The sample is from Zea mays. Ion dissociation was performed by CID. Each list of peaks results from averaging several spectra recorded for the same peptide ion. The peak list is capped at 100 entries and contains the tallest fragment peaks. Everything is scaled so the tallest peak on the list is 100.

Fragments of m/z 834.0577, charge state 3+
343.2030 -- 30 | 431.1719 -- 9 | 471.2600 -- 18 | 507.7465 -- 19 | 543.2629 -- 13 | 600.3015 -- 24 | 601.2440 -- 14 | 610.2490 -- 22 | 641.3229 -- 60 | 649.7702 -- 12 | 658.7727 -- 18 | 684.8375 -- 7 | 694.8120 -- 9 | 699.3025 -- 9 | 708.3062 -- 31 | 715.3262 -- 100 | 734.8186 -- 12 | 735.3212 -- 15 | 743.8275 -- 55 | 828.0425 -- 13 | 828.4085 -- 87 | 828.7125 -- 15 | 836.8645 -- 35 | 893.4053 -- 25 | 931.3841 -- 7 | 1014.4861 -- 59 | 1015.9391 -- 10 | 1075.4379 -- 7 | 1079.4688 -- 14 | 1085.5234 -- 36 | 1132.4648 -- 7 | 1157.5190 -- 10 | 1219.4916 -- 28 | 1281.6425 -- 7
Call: SVDEGGKEEGSGSPVAWLDEQPAR (almost certain, 99%)
Chemical formula: C105H162N30O41 | Calculated mass: 2499.1514 Da | Intensity explained: 96% | Bonds covered: 14 of 23 | Residues the ladder does not order: S1-V2, D3-E4, G5-E9, G10-S11, P22-R24
Ions assigned:
715.3262 y6
828.4085 y7
641.3229 y11²⁺
1014.4861 y8
743.8275 b16²⁺
1085.5234 y9
836.8645 b17²⁺
708.3062 b15²⁺
343.2030 y3
1219.4916 b13
893.4053 b18²⁺
600.3015 y5
610.2490 b13²⁺
507.7465 y8²⁺
658.7727 b14²⁺
471.2600 y4
735.3212 b16-H2O²⁺ M+1
601.2440 b13-H2O²⁺
1079.4688 b21²⁺
828.0425 p-H2O³⁺
543.2629 y9²⁺
734.8186 b16-H2O²⁺
649.7702 b14-H2O²⁺
1157.5190 y22²⁺
431.1719 b4
699.3025 b15-H2O²⁺
931.3841 b9
1281.6425 y11
1132.4648 b12
684.8375 y12²⁺
1075.4379 b11